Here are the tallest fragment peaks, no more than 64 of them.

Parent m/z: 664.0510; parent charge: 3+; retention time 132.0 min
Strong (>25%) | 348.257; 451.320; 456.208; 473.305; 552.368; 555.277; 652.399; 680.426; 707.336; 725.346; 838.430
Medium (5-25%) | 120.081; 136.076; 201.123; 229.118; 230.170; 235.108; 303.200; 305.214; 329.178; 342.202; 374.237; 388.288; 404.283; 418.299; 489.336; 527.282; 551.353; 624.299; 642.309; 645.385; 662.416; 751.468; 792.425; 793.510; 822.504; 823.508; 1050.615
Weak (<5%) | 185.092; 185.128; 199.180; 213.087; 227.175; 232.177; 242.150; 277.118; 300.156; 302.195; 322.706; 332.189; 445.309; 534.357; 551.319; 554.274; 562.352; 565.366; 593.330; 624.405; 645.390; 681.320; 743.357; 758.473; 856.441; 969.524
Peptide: (+304.21)-C(+47.98)VSTLLDLIQTK(+304.21) (highly likely)
Mods: a TMTpro tag on the N-terminus, trioxidation on C1 and a TMTpro tag on K12
Explained intensity: 54%
Fragment ions:
ion	m/z
int. LL-CO	199.18
int. LD-CO	201.12
int. LL	227.18
int. LD	229.12
int. IQ	242.15
tag ion	305.21
int. LLD	342.20
y1	451.32
b1	456.21
a2	527.28
y2-H2O	534.36
y2	552.37
b2	555.28
b3-H2O	624.30
y8++	624.41
b3	642.31
y3-H2O	662.42
y3	680.43
b4-H2O	725.35
b4	743.36
y4	793.51
b5-H2O	838.43
b5	856.44
b6	969.52

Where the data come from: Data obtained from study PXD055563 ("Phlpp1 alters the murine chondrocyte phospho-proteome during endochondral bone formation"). The origin of the sample is Mus musculus. Sample conditions: material: chondrocytes; extract: total protein (unenriched); fraction: 06. Peptides were produced with trypsin as the protease. The instrument was Orbitrap Fusion Lumos.